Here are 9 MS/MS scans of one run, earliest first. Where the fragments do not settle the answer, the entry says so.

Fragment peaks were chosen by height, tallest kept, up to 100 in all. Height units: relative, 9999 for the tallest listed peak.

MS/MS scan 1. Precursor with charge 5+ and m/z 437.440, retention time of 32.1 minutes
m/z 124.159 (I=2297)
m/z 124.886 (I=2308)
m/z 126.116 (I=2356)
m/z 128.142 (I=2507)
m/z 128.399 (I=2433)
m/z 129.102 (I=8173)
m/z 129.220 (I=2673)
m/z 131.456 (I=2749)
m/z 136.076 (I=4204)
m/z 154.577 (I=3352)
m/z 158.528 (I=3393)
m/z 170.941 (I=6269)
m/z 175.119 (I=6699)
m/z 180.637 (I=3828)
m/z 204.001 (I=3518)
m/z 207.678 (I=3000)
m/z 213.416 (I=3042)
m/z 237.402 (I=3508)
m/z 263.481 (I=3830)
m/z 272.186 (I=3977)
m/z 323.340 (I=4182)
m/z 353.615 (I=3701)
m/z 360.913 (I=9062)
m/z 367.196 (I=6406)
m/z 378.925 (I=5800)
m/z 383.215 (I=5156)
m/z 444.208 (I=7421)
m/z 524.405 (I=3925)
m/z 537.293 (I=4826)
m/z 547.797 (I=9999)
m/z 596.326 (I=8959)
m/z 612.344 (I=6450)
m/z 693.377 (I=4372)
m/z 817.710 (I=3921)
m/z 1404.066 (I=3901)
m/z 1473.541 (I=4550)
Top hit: KADEIQIYKYVVHNVAHR
Chance of being right: 0.90
Calculated mass: 2182.1647 Da; Explained intensity: 32%; Protein: Glutamine synthetase (glnA, P0A9C7)
Annotated peaks:
- y1, 175.12
- y3, 383.22
- y5, 596.33
- y6²⁺, 367.20
- y9²⁺, 547.80
- y11²⁺, 693.38
- b4, 444.21
- immonium Y, 136.08

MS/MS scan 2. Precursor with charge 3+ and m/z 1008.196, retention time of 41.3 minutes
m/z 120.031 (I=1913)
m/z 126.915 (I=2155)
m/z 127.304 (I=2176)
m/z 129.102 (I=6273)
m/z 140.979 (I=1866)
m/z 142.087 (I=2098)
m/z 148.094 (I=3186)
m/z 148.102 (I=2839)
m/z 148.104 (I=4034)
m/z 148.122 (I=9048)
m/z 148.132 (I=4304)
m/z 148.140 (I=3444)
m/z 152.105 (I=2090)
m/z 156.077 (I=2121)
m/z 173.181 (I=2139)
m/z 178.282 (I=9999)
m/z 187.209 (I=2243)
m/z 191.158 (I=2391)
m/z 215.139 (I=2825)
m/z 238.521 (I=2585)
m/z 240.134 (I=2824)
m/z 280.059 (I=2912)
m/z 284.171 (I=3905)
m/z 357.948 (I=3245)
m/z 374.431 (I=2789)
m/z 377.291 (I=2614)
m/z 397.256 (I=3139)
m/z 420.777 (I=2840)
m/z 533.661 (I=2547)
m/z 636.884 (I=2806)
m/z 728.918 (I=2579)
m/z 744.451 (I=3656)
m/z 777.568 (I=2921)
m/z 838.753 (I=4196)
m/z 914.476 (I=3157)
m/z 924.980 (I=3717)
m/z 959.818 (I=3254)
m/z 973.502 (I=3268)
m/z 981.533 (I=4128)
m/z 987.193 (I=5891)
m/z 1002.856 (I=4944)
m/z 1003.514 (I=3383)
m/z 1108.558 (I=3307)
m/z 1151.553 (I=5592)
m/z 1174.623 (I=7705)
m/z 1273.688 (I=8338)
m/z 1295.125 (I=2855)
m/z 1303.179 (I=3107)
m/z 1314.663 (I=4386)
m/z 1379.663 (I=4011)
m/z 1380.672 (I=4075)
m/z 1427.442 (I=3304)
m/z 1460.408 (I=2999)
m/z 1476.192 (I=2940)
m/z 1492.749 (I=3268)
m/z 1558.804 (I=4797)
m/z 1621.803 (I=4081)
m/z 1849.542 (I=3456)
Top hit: RVVFM(ox)ASTEGGVEIEKVAEETPHLIHK
Chance of being right: 0.90
Calculated mass: 3021.5594 Da; Explained intensity: 27%; Protein: Succinate--CoA ligase [ADP-forming] subunit beta (sucC, P0A838)
Annotated peaks:
- y2, 284.17
- y3, 397.26
- y6, 744.45
- y10, 1174.62
- y11, 1273.69
- b11, 1151.55
- b13, 1379.66
- b14, 1492.75
- b15, 1621.80
- b17²⁺, 924.98
- y1-H2O, 129.10
- b13 isotope, 1380.67

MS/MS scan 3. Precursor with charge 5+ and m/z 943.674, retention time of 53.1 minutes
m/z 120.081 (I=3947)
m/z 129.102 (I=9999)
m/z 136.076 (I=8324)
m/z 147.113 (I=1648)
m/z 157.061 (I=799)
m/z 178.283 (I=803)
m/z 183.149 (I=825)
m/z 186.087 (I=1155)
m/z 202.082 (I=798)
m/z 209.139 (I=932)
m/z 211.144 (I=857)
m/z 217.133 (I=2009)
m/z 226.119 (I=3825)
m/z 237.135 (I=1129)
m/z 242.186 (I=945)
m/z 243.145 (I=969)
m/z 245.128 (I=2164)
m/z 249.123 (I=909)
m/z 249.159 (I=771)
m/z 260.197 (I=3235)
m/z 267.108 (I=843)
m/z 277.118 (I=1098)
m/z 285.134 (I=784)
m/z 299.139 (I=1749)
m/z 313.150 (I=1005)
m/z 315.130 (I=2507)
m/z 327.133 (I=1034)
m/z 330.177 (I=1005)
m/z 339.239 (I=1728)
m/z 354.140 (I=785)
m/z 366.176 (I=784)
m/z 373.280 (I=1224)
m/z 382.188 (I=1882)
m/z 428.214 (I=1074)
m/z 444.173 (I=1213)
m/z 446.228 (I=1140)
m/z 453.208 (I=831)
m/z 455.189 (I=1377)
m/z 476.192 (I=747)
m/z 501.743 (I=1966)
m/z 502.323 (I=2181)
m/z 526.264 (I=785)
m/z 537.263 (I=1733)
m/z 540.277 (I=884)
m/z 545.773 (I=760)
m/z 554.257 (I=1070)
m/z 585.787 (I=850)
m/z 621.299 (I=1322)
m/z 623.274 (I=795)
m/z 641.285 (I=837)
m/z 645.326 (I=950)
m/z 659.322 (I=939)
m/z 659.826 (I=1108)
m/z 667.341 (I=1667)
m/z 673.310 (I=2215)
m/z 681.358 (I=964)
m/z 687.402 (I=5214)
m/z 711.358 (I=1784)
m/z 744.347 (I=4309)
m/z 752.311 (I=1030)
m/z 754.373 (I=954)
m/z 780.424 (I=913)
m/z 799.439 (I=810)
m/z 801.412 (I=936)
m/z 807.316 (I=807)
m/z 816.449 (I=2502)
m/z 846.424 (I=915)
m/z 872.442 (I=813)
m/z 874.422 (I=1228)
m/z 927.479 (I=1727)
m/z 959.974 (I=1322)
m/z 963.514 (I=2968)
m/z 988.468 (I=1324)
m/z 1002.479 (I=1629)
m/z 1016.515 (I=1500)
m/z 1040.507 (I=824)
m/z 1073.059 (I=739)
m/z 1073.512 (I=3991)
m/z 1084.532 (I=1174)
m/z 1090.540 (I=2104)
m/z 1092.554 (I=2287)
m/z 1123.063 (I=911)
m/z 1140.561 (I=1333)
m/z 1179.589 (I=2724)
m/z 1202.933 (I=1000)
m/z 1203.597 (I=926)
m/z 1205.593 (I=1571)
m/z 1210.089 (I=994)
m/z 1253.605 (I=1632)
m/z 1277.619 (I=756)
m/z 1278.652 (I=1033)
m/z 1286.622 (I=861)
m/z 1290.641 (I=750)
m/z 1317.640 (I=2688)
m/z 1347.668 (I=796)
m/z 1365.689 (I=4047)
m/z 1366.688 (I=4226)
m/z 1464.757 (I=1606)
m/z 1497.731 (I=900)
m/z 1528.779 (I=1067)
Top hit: SNKPFHYQAPFPLKKDDTEYYLLTSEHVSVSEFEGQEILK
Chance of being right: 0.99
Calculated mass: 4713.3279 Da; Explained intensity: 74%; Protein: Fumarate hydratase class I, aerobic (fumA, P0AC33)
Annotated peaks:
- y1, 147.11
- y2, 260.20
- y3, 373.28
- y4, 502.32
- y6, 687.40
- y7, 816.45
- y8, 963.51
- y9, 1092.55
- y10, 1179.59
- y11, 1278.65
- y12, 1365.69
- y13, 1464.76
- y14²⁺, 801.41
- y17²⁺, 959.97
- y18²⁺, 1016.52
- y19²⁺, 1073.06
- b2, 202.08
- b3, 330.18
- b6, 711.36
- b7, 874.42
- b8, 1002.48
- b8²⁺, 501.74
- b9, 1073.51
- b9²⁺, 537.26
- b10²⁺, 585.79
- b11, 1317.64
- b11²⁺, 659.32
- y1-H2O, 129.10
- y2-H2O, 242.19
- y12-H2O, 1347.67
- b3-NH3, 313.15
- a7, 846.42
- internal PL-CO, 183.15
- internal GQ, 186.09
- internal HV-CO, 209.14
- internal PL, 211.14
- internal PF-CO, 217.13
- internal HV, 237.14
- internal NK, 243.15
- internal PF, 245.13
- internal EF-CO, 249.12
- internal EH, 267.11
- internal EF, 277.12
- internal FH, 285.13
- internal YY-CO, 299.14
- internal EGQ, 315.13
- internal YY, 327.13
- internal PLK, 339.24
- internal SEH, 354.14
- internal EHV, 366.18
- internal PFH, 382.19
- internal GQEI, 428.21
- internal EGQE, 444.17
- internal SEHV, 453.21
- internal TSEH, 455.19
- internal PFHYQ, 673.31
- internal PFHYQA, 744.35
- immonium F, 120.08
- immonium Y, 136.08
- b11²⁺ isotope, 659.83
- y12 isotope, 1366.69

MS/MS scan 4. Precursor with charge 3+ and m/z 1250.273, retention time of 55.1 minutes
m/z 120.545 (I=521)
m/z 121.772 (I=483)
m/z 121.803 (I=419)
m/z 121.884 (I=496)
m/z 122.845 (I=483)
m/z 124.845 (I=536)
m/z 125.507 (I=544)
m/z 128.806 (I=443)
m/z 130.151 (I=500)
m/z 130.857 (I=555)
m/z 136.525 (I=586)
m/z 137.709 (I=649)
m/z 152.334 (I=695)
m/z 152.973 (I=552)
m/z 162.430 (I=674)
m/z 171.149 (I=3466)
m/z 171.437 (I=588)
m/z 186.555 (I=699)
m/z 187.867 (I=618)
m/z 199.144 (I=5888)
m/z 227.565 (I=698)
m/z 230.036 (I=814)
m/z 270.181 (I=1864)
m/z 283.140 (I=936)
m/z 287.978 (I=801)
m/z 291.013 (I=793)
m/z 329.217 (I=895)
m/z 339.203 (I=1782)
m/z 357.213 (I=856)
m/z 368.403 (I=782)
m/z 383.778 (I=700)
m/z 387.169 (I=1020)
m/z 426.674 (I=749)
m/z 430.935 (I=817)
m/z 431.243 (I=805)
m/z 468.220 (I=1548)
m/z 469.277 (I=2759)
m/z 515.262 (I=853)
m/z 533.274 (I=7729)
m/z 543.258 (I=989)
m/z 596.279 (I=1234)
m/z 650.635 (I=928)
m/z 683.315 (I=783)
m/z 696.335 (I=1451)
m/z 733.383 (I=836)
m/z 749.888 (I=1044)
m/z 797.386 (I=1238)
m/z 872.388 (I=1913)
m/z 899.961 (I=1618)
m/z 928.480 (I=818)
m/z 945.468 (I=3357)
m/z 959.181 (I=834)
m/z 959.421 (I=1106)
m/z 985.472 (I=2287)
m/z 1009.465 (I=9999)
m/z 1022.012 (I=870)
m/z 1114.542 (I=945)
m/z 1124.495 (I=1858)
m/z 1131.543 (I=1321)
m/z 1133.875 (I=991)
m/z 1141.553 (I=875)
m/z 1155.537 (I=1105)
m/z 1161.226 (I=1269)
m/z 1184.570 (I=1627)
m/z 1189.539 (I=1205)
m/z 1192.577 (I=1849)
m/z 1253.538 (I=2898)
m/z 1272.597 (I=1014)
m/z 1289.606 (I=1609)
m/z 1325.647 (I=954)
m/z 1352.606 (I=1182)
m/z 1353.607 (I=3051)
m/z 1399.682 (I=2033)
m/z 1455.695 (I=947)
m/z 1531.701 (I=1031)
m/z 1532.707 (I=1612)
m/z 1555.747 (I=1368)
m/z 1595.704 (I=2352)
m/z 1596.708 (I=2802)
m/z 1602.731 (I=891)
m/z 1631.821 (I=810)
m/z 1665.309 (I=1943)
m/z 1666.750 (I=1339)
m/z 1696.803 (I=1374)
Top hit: VVASPGQGQQFEIQASKVEVAGWVEDPDTYPM(ox)AAK
Chance of being right: 0.90
Calculated mass: 3747.8090 Da; Explained intensity: 57%; Protein: Asparagine--tRNA ligase (asnS, P0A8M0)
Annotated peaks:
- y5, 533.27
- y6, 696.34
- y7, 797.39
- y9, 1009.47
- y10, 1124.50
- y11, 1253.54
- y12, 1352.61
- y14, 1595.70
- y15, 1666.75
- y24²⁺, 1325.65
- y28²⁺, 1555.75
- y31²⁺, 1696.80
- b2, 199.14
- b3, 270.18
- b4, 357.21
- y5-CH4SO, 469.28
- y7-CH4SO, 733.38
- y9-CH4SO, 945.47
- y11-CH4SO, 1189.54
- y14-CH4SO, 1531.70
- y21-H2O²⁺, 1131.54
- b4-H2O, 339.20
- a2, 171.15
- a4, 329.22
- internal PGQ, 283.14
- internal PM(ox)AA, 387.17
- internal PGQGQ, 468.22
- internal PGQGQQ, 596.28
- y14-CH4SO isotope, 1532.71
- y14 isotope, 1596.71

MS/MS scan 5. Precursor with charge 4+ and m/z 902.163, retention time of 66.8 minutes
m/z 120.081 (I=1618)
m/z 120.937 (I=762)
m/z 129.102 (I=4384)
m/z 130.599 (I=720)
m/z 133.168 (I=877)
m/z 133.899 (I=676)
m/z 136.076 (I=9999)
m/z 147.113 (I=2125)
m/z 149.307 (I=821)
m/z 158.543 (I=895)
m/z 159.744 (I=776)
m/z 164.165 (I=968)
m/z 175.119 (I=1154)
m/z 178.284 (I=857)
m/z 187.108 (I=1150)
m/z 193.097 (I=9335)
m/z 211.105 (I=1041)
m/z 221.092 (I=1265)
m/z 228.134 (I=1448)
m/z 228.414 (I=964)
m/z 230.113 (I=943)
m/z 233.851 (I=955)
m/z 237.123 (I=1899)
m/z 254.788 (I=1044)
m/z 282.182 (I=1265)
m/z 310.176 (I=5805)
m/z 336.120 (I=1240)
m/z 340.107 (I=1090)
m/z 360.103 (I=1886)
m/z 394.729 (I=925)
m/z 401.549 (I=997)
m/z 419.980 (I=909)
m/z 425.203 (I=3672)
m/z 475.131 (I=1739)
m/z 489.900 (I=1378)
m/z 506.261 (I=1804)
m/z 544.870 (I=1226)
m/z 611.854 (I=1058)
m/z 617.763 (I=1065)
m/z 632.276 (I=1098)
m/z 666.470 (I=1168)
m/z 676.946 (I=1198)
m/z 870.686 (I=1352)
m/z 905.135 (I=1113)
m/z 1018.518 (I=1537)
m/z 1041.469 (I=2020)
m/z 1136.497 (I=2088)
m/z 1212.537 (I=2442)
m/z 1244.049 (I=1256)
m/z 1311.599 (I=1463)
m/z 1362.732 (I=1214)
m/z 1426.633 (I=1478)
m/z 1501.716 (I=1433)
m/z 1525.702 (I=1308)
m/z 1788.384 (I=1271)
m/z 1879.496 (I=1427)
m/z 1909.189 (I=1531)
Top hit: GYDDEDILKYVDVGATYYFNKNM(ox)STYVDYK
Chance of being right: 0.90
Calculated mass: 3604.6232 Da; Explained intensity: 57%; Protein: Outer membrane porin C (ompC, P06996)
Annotated peaks:
- y1, 147.11
- y2, 310.18
- y3, 425.20
- y9, 1136.50
- b2, 221.09
- b3, 336.12
- b10, 1212.54
- b11, 1311.60
- b12, 1426.63
- b13, 1525.70
- y1-H2O, 129.10
- y4-H2O, 506.26
- a2, 193.10
- internal VGA, 228.13
- internal GAT, 230.11
- internal DDE, 360.10
- internal DDED, 475.13
- immonium F, 120.08
- immonium Y, 136.08

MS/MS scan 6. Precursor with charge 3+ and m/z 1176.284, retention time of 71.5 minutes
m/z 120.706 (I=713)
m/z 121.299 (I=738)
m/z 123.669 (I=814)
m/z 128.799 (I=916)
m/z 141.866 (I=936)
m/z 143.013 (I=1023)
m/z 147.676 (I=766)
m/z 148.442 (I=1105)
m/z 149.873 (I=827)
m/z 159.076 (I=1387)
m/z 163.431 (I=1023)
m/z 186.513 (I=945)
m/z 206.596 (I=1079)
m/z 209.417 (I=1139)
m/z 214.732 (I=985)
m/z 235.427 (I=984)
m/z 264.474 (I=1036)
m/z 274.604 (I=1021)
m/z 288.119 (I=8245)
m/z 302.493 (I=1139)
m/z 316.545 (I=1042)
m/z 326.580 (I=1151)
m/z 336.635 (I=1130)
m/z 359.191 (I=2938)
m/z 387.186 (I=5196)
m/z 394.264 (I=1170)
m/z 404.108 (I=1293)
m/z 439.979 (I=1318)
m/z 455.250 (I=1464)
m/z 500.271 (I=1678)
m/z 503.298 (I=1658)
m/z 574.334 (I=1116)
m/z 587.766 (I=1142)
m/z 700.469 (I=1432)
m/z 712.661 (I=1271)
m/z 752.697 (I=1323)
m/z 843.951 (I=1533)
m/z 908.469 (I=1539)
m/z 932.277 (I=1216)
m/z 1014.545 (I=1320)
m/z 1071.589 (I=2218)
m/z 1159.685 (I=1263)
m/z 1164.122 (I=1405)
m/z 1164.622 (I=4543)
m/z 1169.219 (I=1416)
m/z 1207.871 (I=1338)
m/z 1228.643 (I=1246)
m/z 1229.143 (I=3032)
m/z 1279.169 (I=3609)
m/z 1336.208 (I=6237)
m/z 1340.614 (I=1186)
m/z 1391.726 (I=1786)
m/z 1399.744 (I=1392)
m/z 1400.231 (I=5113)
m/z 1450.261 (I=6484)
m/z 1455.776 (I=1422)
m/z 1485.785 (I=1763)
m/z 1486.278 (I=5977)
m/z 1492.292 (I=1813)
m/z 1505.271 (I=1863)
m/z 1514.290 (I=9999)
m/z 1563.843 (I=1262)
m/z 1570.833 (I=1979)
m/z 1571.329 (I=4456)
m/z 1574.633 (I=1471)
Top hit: TGEVIGATQLTEGELIVEAGGRAENTVVTGAGWLK
Chance of being right: 0.90
Calculated mass: 3525.8315 Da; Explained intensity: 52%; Protein: Uncharacterized protein YdhQ (ydhQ, Q8X621)
Annotated peaks:
- y4, 503.30
- y5, 574.33
- y17²⁺, 843.95
- y18²⁺, 908.47
- y20²⁺, 1014.55
- y23²⁺, 1164.12
- y24²⁺, 1228.64
- y25²⁺, 1279.17
- y27²⁺, 1399.74
- y28²⁺, 1450.26
- y29²⁺, 1485.79
- y30²⁺, 1514.29
- y31²⁺, 1570.83
- b2, 159.08
- b3, 288.12
- b4, 387.19
- b5, 500.27
- y30-H2O²⁺, 1505.27
- a4, 359.19
- y24²⁺ isotope, 1229.14
- y29²⁺ isotope, 1486.28
- y31²⁺ isotope, 1571.33

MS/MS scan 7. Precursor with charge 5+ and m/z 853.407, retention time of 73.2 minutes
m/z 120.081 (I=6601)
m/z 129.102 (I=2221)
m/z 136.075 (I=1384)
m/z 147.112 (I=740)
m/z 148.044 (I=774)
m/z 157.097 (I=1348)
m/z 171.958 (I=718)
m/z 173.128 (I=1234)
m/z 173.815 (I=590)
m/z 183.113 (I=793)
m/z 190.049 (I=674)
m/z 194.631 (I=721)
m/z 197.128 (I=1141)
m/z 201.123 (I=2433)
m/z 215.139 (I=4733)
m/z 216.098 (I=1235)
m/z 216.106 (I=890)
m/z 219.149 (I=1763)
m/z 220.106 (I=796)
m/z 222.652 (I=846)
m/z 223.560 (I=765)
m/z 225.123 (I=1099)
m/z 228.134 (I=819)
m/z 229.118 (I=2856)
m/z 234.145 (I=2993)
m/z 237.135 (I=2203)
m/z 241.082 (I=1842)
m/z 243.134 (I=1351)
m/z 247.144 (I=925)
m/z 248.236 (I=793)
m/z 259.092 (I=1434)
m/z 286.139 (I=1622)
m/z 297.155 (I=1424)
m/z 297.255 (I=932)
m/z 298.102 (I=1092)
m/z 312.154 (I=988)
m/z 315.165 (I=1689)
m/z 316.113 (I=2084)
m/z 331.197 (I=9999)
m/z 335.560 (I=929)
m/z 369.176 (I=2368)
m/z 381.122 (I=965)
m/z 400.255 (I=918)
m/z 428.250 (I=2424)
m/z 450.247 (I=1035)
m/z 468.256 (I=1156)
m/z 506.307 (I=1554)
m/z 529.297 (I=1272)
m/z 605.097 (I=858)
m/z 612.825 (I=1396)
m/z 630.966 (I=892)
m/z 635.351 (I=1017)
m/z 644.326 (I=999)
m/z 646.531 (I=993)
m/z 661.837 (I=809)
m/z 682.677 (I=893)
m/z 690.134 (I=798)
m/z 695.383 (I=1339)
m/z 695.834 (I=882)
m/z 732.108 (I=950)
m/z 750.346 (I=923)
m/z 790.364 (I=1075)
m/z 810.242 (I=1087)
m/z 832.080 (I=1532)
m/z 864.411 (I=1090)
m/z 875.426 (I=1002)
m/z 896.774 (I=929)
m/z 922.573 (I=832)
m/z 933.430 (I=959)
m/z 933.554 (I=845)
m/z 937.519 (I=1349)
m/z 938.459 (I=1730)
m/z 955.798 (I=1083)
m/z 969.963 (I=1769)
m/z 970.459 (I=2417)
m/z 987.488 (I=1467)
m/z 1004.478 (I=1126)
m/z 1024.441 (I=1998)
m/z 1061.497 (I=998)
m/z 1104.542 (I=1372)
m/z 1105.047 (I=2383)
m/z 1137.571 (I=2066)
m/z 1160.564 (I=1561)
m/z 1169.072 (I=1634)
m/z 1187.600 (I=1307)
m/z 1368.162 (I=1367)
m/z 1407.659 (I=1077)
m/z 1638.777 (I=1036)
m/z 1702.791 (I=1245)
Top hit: VTNLTDYGC(cam)FVEIEEGVEGLVHVSEM(ox)DWTNKNIHPSK
Chance of being right: 0.99
Calculated mass: 4261.9936 Da; Explained intensity: 68%; Protein: Small ribosomal subunit protein bS1 (rpsA, P0AG69)
Annotated peaks:
- y1, 147.11
- y2, 234.15
- y3, 331.20
- y4, 468.26
- y6, 695.38
- y8, 937.52
- y10²⁺, 612.83
- y14, 1702.79
- y16²⁺, 969.96
- y19²⁺, 1104.54
- y20²⁺, 1169.07
- b2, 201.12
- b3, 315.17
- b4, 428.25
- b5, 529.30
- b6, 644.33
- b8, 864.41
- b9, 1024.44
- y1-H2O, 129.10
- y3-H2O²⁺, 157.10
- y4-H2O, 450.25
- y14-CH4SO, 1638.78
- y20-NH3²⁺, 1160.56
- b2-H2O, 183.11
- b3-H2O, 297.16
- b7-NH3, 790.36
- a2, 173.13
- a4, 400.26
- internal LT-H2O, 197.13
- internal LT, 215.14
- internal TN, 216.10
- internal FV-CO, 219.15
- internal EI-H2O, 225.12
- internal NL, 228.13
- internal VE, 229.12
- internal VH, 237.14
- internal EE-H2O, 241.08
- internal EI, 243.13
- internal FV, 247.14
- internal EE, 259.09
- internal EGV, 286.14
- internal EEG-H2O, 298.10
- internal EEG, 316.11
- internal YGC(cam), 381.12
- immonium F, 120.08
- immonium Y, 136.08
- y16²⁺ isotope, 970.46
- y19²⁺ isotope, 1105.05

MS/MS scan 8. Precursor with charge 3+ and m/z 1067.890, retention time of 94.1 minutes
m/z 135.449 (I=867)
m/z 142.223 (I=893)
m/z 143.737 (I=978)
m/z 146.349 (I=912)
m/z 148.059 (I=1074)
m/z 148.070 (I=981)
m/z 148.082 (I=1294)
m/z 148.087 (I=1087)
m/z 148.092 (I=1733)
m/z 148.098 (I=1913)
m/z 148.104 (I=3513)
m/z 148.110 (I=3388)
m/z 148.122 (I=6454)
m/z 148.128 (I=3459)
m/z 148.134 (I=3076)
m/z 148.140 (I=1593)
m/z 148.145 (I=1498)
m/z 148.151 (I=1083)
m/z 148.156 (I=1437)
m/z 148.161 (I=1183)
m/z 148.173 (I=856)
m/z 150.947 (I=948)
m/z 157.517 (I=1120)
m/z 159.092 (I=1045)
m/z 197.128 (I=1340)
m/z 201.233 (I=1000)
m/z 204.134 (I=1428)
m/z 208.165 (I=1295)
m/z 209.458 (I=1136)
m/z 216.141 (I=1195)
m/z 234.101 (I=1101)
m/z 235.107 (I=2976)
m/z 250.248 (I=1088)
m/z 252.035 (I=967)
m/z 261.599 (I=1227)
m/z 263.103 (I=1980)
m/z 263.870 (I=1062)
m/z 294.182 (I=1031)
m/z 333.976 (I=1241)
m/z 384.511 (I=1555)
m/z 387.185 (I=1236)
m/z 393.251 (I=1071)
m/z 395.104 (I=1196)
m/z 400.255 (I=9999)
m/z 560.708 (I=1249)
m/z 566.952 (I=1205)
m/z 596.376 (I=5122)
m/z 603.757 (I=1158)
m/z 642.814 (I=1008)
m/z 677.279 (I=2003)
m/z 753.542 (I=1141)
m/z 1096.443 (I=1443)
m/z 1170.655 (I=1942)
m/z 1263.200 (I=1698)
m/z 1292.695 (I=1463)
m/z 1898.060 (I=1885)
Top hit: DFEEGVWLSELSDAIETSKGILSVPVPVGK
Chance of being right: 0.60
Annotated peaks:
- y2, 204.13
- y4, 400.26
- y6, 596.38
- y24²⁺, 1263.20
- b2, 263.10
- b6, 677.28
- a2, 235.11
- internal PVP, 294.18
- internal LSDA, 387.19
- internal VPVP, 393.25
- immonium W, 159.09

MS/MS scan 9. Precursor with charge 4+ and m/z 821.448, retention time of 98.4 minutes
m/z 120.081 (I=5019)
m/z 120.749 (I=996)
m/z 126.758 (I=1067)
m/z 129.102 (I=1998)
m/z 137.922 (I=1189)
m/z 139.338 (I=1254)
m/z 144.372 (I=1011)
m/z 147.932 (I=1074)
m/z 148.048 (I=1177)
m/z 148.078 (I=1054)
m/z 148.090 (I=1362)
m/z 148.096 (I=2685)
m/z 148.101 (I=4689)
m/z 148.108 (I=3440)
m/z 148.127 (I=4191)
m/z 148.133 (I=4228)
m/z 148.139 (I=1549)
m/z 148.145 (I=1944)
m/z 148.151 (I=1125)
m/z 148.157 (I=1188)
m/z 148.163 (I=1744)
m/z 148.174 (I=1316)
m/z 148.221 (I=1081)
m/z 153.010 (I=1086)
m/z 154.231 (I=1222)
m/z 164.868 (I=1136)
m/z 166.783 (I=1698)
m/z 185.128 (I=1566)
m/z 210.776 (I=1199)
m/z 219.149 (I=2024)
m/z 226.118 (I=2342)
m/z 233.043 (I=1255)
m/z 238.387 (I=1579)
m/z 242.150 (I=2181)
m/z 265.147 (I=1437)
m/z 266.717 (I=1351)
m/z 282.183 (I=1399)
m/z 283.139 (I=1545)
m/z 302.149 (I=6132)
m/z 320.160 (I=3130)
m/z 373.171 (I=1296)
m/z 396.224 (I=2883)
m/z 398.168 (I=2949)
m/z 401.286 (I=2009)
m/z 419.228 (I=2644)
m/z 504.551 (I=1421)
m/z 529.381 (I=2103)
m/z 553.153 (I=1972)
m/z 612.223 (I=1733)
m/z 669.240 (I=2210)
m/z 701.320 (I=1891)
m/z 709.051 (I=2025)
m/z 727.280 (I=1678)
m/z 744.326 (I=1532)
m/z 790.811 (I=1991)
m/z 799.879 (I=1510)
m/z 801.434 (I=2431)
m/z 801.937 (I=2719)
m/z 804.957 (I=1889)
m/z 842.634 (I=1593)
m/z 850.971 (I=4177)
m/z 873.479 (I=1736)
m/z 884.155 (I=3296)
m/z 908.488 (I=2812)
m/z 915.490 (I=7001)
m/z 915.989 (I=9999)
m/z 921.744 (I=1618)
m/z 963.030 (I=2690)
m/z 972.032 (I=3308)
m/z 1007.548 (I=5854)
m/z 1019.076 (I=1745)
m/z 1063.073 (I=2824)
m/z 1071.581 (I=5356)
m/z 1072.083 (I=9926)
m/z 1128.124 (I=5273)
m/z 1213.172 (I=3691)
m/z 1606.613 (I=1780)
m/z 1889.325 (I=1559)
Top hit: ATFVVDPQGIIQAIEVTAEGIGRDASDLLRK
Chance of being right: 0.90
Calculated mass: 3281.7620 Da; Explained intensity: 50%; Protein: Alkyl hydroperoxide reductase C (ahpC, P0AE10)
Annotated peaks:
- y4, 529.38
- y15²⁺, 801.43
- y16²⁺, 850.97
- y17²⁺, 915.49
- y18²⁺, 972.03
- y19²⁺, 1007.55
- y20²⁺, 1071.58
- y21²⁺, 1128.12
- y23²⁺, 1213.17
- y25³⁺, 884.16
- b3, 320.16
- b4, 419.23
- y1-H2O, 129.10
- y18-H2O²⁺, 963.03
- y20-NH3²⁺, 1063.07
- b3-H2O, 302.15
- internal PQG, 283.14
- internal PQGI, 396.22
- internal DPQG, 398.17
- immonium F, 120.08
- y15²⁺ isotope, 801.94
- y17²⁺ isotope, 915.99
- y20²⁺ isotope, 1072.08

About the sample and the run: Taxonomy: Escherichia coli. Recorded for this sample: material: Fanconi anaemia monoubiquitin ligase complex; extract: SCX fractionation; fraction: SCX 25 to 28. Protein digestion was performed with trypsin. Instrument = Q Exactive.